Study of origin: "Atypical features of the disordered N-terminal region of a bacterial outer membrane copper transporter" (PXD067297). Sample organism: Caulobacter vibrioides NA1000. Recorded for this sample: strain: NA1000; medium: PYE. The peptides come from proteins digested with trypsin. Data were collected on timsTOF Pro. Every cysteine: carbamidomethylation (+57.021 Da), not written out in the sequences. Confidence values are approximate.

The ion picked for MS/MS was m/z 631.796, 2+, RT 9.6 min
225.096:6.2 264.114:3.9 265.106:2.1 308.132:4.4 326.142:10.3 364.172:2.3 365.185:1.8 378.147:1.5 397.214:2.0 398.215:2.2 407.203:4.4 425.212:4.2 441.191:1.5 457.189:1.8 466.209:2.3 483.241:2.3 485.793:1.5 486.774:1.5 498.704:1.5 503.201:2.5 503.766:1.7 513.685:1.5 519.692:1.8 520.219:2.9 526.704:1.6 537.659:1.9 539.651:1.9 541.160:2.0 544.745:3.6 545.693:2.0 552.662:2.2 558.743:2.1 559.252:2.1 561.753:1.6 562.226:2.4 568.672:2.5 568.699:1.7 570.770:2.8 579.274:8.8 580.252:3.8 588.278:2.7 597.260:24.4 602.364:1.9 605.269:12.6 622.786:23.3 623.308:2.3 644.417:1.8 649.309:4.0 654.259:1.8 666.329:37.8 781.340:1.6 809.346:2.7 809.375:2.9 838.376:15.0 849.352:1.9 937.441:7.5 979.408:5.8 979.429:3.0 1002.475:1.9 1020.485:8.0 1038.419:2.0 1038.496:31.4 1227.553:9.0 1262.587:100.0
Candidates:
- SHTVGDPNGNHK	99%
Modified residues: none
Chemical formula: C51H79N19O19
Calculated mass: 1261.5800 Da
Cleavages seen: 8 of 11
Protein: Aldehyde dehydrogenase (CCNA_00424, A0A0H3C6U9)
Location: 305-316
Protein's organism: Caulobacter vibrioides
Neutral mass: 1261.577 Da
Specificity: one end was not made by the enzyme
Marked peaks: prec at 1262.587, y6 at 666.329, y10 at 1038.496, b6 at 597.260, prec-H2O++ at 622.786, y8 at 838.376, b3 at 326.142, y11-H2O++ at 579.274, y10-H2O at 1020.485, y9 at 937.441, b2 at 225.096, b3-H2O at 308.132, b4-H2O at 407.203, b4 at 425.212, y6-NH3 at 649.309, b10 at 979.429, y11++ at 588.278, y3 at 398.215, b11++ at 558.743